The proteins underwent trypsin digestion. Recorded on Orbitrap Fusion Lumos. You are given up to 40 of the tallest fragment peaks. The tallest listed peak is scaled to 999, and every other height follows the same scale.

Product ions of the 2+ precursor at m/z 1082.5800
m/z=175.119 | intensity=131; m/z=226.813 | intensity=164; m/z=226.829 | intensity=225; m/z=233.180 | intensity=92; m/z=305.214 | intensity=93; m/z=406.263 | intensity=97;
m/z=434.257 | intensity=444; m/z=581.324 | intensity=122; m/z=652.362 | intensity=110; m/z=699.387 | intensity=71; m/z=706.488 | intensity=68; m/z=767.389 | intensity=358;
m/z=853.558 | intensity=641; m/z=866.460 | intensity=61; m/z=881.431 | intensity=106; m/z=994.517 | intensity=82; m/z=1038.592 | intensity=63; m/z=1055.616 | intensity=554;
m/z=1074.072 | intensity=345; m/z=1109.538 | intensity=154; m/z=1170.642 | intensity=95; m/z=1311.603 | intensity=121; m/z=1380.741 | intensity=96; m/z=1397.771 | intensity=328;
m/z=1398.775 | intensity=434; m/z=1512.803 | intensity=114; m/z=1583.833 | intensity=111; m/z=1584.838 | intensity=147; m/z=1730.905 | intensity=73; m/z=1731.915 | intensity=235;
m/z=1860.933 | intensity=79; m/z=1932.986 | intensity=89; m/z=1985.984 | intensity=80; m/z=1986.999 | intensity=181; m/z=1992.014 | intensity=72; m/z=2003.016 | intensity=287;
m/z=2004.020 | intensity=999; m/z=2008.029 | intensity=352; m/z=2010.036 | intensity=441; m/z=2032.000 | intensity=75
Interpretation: [TMTpro]-EFADNLDSDFK[TMTpro]VR
P(correct): 99%
PTMs: a TMTpro tag on the N-terminus and a TMTpro tag on K11
Calculated mass: 2163.1457 Da
Matched intensity: 59%
Stretches of unproven order: S8-D9, K11-V12
Peak labels:
- 853.558: y_4
- 1055.616: y_6
- 434.257: b_1
- 1398.775: y_9 isotope
- 767.389: b_4
- 1074.072: p-NH3²⁺
- 1397.771: y_9
- 1109.538: b_7
- 1584.838: y_11 isotope
- 175.119: y_1
- 581.324: b_2
- 1311.603: b_9
- 1512.803: y_10
- 1583.833: y_11
- 652.362: b_3
- 881.431: b_5
- 406.263: a_1
- 1380.741: y_9-NH3
- 1170.642: y_7
- 305.214: intact tag
- 994.517: b_6
- 1730.905: y_12
- 699.387: y_9²⁺
- 706.488: y_3
- 1038.592: y_6-NH3